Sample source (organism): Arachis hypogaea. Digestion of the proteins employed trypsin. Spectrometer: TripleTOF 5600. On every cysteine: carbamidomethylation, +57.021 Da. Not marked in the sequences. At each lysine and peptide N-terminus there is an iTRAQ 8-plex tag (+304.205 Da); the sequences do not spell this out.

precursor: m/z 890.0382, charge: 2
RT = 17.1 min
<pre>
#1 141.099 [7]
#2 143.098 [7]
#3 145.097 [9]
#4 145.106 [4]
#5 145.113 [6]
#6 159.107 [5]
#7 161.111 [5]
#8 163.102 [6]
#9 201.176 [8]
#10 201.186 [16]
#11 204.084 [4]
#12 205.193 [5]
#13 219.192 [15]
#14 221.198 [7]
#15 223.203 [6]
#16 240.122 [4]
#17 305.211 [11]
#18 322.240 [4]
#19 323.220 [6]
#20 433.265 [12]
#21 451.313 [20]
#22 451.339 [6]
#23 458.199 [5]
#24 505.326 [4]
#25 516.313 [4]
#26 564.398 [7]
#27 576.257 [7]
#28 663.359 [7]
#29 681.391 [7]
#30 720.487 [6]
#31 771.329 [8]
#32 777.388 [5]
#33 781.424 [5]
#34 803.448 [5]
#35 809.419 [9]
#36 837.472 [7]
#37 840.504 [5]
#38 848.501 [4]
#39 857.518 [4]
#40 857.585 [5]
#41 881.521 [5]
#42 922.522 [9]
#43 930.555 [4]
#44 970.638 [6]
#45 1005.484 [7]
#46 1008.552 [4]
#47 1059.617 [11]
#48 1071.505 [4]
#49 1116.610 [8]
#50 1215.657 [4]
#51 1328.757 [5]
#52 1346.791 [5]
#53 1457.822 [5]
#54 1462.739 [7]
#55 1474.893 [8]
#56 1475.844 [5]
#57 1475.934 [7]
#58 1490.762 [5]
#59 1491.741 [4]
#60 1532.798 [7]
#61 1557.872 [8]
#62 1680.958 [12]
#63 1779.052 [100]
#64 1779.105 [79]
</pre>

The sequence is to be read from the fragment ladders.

The precursor appears at m/z 890.0382 with charge 2+; its neutral mass is 1778.062 Da.

We read the y series from the C-terminus, starting from water plus a proton (19.018):
y1 451.313: +432.295 = K(+304.21)
y2 564.398: +113.085 = L/I
y 720.487: +156.089 = perhaps R, or G + V (order unknown)
y 970.638: +250.151 = perhaps H + L/I (order unknown)
Mass difference, last y ion to MH+: 808.43 = an unread stretch

b ladder as read from the N-terminus, with a proton (1.007) as the base:
b1 433.265: +432.258 = Q with the terminal +304.21
b3 681.391: +248.126 = perhaps F + T (order unknown)
b5 922.522: +241.131 = perhaps L/I + Q (order unknown)
b7 1116.610: +194.088 = perhaps G + H, or P + P (order unknown)
b9 1328.757: +212.147 = perhaps L/I + V (order unknown)
Gap between the last b ion and the whole peptide (MH+, less water): 432.30 = K(+304.21)

Given the precursor mass, the b ion at 681.391 and the y ion at 970.638 break bonds that are 128.05 apart: Q
Given the precursor mass, the b ion at 922.522 and the y ion at 970.638 break bonds that are 113.08 apart: L/I
Given the precursor mass, the b ion at 922.522 and the y ion at 720.487 break bonds that are 137.07 apart: H
Given the precursor mass, the b ion at 1116.610 and the y ion at 720.487 break bonds that are 57.02 apart: G
Given the precursor mass, the b ion at 1116.610 and the y ion at 564.398 break bonds that are 99.07 apart: V

Partial sequence: Q[gap 248.126]QLHGVLK. Mass does not tell L from I, so L stands for either.

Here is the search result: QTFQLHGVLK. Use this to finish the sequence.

248.126 Da is TF, whose residues add up to 248.116.
The peptide's calculated mass is 1778.066 Da.

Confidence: secure
Ions assigned: cleaved tag 305.211 | b1 433.265 | y1 451.313 | b2-18 516.313 | y2 564.398 | b3-18 663.359 | b3 681.391 | y4 720.487 | y5-17 840.504 | parent-17^2 881.521 | b5 922.522 | y6 970.638 | b7 1116.610 | b8 1215.657 | b9 1328.757 | y9 1346.791 | parent 1779.052